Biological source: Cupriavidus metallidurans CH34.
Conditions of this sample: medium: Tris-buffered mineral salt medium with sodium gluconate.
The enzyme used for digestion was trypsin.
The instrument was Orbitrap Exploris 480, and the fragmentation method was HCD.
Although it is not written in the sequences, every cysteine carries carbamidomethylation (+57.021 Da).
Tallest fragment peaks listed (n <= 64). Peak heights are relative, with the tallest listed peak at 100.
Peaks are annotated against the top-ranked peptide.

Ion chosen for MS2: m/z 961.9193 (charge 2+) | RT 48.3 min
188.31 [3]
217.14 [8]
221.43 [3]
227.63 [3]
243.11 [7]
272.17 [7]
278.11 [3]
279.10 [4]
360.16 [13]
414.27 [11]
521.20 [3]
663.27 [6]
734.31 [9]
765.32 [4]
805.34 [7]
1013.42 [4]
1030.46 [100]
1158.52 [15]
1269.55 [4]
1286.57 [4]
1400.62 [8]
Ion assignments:
- y2+ +PR, 272.17
- y5+ +CCA, 663.27
- y6+ +A, 734.31
- y7+ +A, 805.34
- y9+ +PQ, 1030.46
- y10+ +Q, 1158.52
- y11+ +Q, 1286.57
- y12+ +N, 1400.62
- b3+ +MLD, 360.16
- b6+ +YNQ, 765.32
- y9-NH3+, 1013.42
- y11-NH3+, 1269.55
- a2+, 217.14
- NQ internal, 243.11
- YN internal, 278.11
- DY internal, 279.10
- DYNQ internal, 521.20
Sequence: MLDYNQQPQAACCAPR - 99%
PTMs: only the fixed ones; Chemical formula: C78H123N25O26S3; Calculated monoisotopic mass: 1921.8233 Da; Matched intensity: 92%; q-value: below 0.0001; Organism: Cupriavidus metallidurans